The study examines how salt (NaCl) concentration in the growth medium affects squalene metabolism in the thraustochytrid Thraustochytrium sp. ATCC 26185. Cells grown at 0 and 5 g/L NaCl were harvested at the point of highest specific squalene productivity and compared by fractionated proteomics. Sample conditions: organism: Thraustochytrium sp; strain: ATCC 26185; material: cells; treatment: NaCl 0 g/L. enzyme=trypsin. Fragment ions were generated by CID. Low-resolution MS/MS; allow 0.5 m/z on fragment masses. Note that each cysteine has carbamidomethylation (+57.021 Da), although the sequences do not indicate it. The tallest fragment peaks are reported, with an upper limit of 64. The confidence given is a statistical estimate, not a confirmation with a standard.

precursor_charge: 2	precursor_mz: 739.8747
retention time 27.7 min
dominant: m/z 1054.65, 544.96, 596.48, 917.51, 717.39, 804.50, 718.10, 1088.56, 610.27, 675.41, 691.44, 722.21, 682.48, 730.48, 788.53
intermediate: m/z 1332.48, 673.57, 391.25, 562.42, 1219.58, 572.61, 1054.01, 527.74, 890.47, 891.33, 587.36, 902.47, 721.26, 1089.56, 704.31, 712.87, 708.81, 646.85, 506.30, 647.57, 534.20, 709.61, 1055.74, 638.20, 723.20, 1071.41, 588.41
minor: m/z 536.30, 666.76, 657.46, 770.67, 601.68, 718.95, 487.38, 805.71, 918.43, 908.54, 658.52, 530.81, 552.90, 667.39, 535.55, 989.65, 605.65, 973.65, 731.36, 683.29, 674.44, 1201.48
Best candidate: DATHHLINADMLK (near certain, 99%)
Modified residues: none | Formula: C63H103N19O20S | Calculated monoisotopic mass: 1477.7347 Da | Intensity explained: 59% | Bond coverage: 11 of 12 | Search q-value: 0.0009 | Observed mass: 1477.735 Da | Order not fixed by the main ion series: L12-K13
Fragment assignments: 391.25 y3 +MLK | 506.30 y4 +D | 691.44 y6 +NA | 804.50 y7 +I | 917.51 y8 +L | 1054.65 y9 +H | 596.48 y10++ +H | 646.85 y11++ +T | 682.48 y12++ +A | 562.42 b5 | 675.41 b6 +L | 788.53 b7 +I | 902.47 b8 +N | 973.65 b9 +A | 487.38 b9++ | 1088.56 b10 +D | 544.96 b10++ | 1219.58 b11 +M | 610.27 b11++ | 657.46 b6-H2O | 1201.48 b11-H2O | 730.48 precursor-H2O++ | 918.43 y8 isotope | 1055.74 y9 isotope | 1089.56 b10 isotope